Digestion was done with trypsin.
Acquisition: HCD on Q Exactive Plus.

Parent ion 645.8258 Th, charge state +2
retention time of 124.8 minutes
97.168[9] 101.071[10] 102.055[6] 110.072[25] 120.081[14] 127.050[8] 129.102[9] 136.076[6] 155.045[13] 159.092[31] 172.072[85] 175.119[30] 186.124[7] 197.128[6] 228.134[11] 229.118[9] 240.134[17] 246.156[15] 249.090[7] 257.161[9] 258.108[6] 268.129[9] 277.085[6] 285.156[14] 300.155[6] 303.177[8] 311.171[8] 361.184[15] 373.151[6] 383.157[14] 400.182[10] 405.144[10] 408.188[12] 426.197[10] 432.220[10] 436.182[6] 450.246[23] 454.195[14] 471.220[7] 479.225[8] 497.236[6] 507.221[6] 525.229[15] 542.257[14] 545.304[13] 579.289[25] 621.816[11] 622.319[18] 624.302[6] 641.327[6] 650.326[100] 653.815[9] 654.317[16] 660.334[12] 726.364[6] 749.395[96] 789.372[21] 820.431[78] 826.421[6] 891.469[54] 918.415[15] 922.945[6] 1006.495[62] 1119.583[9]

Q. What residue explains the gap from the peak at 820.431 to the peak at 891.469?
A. The gap equals 71.038 and corresponds to alanine (A), which has a residue mass of 71.037.

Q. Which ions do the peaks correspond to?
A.
y1 175.119
y2 303.177
y3 450.246
y4 579.289
y5 650.326
y6 749.395
y7 820.431
y8 891.469
y9 1006.495
y10 1119.583
b2 172.072
b3 285.156
b4 400.182
b5 471.220
b6 542.257
b7 641.327
b2-NH3 155.045
b3-NH3 268.129
b4-NH3 383.157
b5-NH3 454.195
b6-NH3 525.229
b7-NH3 624.302
a3 257.161
internal NL 228.134
internal LD 229.118
internal DAA 258.108
internal LDA 300.155
Imm-Q 101.071
Imm-E 102.055
Imm-F 120.081

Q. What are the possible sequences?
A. GNLDAAVAEFQR
How sure: 99%
Apparently also in the isolation window: ADWEEDLADAR (2+, m/z 645.78): y2 246.156, y3 361.184, b3 373.151, y4 432.220, y5 545.304, y6 660.334, y7 789.372, y8 918.415